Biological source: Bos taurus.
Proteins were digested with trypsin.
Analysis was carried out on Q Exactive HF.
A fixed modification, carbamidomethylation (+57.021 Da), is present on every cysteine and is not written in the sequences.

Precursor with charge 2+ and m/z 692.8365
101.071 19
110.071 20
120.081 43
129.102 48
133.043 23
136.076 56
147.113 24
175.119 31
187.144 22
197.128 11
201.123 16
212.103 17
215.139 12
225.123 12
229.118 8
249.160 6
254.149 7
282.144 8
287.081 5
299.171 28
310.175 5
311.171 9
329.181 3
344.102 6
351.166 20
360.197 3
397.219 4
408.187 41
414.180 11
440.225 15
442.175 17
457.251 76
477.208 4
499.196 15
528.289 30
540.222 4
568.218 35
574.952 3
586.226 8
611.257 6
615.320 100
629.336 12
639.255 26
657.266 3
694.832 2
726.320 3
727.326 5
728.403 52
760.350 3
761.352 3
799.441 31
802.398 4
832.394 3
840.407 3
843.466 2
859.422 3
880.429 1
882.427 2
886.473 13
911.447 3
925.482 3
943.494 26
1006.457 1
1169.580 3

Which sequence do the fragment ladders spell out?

The 2+ precursor ion, m/z 692.8365, has neutral mass 1383.658 Da.

With water plus a proton (19.018) as the starting point, the y ladder from the C-terminus reads:
y1 175.119: +156.101 = R
y? 360.197: +185.078 = a mass that would fit A + N, or G + Q
y? 457.251: +97.054 = P
y? 528.289: +71.038 = A
y? 615.320: +87.031 = S
y? 728.403: +113.083 = L/I
y? 799.441: +71.038 = A
y? 886.473: +87.032 = S
y? 943.494: +57.021 = G
The whole peptide (MH+) lies 441.17 above the last y ion, matching residues left unassigned

b ions read from the N-terminal end; the starting point is a proton (1.007):
b? 225.123: +224.116 = residues left unassigned
b? 282.144: +57.021 = G
b? 442.175: +160.031 = C(+57.02)
b? 499.196: +57.021 = G
b? 586.226: +87.030 = S
b? 657.266: +71.040 = A

These steps get as far as (224.116 Da)GCGSALSAP(185.078 Da)R, leaving the gaps open. Any L could be I.

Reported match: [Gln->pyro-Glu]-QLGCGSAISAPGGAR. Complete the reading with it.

Gap 224.116 -> [Gln->pyro-Glu]-QL (224.116)
Gap 185.078 -> GGA (185.080)
Whole peptide: calculated 1383.656 Da, measured 1383.658.

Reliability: 99%
Assigned peaks: 615.32 [y7], 457.25 [y5], 728.40 [y8], 568.22 [b6-H2O], 175.12 [y1], 799.44 [y9], 528.29 [y6], 943.49 [y11], 639.26 [b7-H2O], 133.04 [C(cam) immonium], 101.07 [Q immonium], 442.18 [b4], 212.10 [int PGG], 201.12 [int IS], 499.20 [b5], 440.23 [y5-NH3], 886.47 [y10], 225.12 [b2], 414.18 [a4], 197.13 [a2], 586.23 [b6], 282.14 [b3], 254.15 [a3], 925.48 [y11-H2O], 360.20 [y4], 329.18 [int GSAI], 657.27 [b7]